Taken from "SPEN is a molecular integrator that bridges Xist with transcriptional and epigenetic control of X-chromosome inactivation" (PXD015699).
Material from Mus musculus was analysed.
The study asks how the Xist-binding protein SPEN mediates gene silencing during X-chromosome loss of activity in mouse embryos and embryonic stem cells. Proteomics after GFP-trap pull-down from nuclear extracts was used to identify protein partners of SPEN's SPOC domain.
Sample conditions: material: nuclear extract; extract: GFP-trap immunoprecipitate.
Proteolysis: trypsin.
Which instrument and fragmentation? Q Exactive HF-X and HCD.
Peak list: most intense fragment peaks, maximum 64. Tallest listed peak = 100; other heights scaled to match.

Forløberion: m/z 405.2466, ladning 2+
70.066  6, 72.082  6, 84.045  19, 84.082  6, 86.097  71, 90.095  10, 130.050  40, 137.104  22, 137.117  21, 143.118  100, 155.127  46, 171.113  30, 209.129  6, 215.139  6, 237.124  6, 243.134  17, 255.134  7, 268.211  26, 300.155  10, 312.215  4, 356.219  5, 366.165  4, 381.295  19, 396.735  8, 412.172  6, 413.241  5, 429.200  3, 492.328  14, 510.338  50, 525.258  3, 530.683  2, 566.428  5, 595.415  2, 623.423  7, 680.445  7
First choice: EILGEIK[Label:13C(6)15N(2)]
How sure: outside chance, 35%
Runners-up: ELLGEIK[Label:13C(6)15N(2)], outside chance, 30%; EILGELK[Label:13C(6)15N(2)], outside chance, 30%
Mass alone cannot separate the I and L versions.
Interpreted peaks for the leading candidate:
70.066  6 = ?, 72.082  6 = ?, 84.045  19 = imm(E-H2O), 84.082  6 = ?, 86.097  71 = imm(L/I), 90.095  10 = ?, 130.050  40 = ?, 137.104  22 = ?, 137.117  21 = y1-H2O, 143.118  100 = ?, 155.127  46 = y1, 171.113  30 = ?, 209.129  6 = ?, 215.139  6 = a2, 237.124  6 = ?, 243.134  17 = b2, 255.134  7 = ?, 268.211  26 = y2, 300.155  10 = int LGE, 312.215  4 = ?, 356.219  5 = b3, 366.165  4 = ?, 381.295  19 = ?, 396.735  8 = precursor-NH3^2, 412.172  6 = ?, 413.241  5 = b4, 429.200  3 = ?, 492.328  14 = ?, 510.338  50 = ?, 525.258  3 = ?, 530.683  2 = ?, 566.428  5 = ?, 595.415  2 = ?, 623.423  7 = ?, 680.445  7 = y6